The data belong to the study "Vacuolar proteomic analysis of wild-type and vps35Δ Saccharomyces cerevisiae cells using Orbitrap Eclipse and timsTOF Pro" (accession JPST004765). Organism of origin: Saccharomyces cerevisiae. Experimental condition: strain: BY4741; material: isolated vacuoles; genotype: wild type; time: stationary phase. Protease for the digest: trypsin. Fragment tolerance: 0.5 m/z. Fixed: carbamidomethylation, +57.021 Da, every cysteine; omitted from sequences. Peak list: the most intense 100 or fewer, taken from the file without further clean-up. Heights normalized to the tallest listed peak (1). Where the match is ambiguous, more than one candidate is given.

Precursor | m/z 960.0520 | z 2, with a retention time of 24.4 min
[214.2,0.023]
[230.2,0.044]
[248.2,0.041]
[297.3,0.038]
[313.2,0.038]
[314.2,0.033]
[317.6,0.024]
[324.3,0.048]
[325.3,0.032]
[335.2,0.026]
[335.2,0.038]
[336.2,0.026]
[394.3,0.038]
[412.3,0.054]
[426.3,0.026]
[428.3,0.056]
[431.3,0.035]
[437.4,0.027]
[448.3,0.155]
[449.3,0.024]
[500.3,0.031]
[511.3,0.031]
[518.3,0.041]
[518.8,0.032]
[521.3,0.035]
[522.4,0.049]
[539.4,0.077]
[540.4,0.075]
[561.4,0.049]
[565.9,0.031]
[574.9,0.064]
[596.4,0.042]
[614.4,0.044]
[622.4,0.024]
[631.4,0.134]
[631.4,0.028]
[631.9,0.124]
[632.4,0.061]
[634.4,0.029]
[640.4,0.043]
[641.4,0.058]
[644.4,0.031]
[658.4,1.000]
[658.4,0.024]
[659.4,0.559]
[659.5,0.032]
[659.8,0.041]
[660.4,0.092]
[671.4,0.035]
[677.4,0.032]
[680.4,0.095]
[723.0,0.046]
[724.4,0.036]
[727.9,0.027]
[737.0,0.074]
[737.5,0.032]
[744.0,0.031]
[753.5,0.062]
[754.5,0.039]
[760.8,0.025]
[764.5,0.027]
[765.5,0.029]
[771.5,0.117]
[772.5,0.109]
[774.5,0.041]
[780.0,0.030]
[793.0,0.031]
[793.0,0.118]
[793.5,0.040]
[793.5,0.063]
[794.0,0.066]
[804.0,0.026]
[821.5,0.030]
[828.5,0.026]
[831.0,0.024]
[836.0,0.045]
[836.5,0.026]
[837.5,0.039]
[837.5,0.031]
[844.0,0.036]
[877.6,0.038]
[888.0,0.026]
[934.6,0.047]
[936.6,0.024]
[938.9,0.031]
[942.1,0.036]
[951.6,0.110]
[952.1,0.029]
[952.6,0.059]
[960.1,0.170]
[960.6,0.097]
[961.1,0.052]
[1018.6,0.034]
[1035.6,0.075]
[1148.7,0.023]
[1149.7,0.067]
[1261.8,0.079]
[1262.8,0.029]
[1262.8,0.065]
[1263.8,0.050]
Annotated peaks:
  248.2 y2
  335.2 y3
  448.3 y4
  561.4 y5
  658.4 y6
  771.5 y7
  214.2 b2
  313.2 b3
  426.3 b4
  540.4 b6
  677.4 b7
  764.5 b8
  821.5 b9
  934.6 b10
  1035.6 b11
  1148.7 b12
  1261.8 b13
  631.4 b13^2+
  793.0 b16^2+
  230.2 y2-18
  431.3 y4-17
  640.4 y6-18
  641.4 y6-17
  753.5 y7-18
  522.4 b6-18
  1018.6 b11-17
  449.3 y4 13C
  1262.8 b13 13C
Best hit: VNVIGGHSGITIIPLISQT
Probability: 0.99
Mods: none; Formula: C86H147N23O26; Precursor mass error: +0.4 ppm; Cleavages seen: 15 of 18; Protein's organism: Saccharomyces cerevisiae; Neutral mass: 1918.089 Da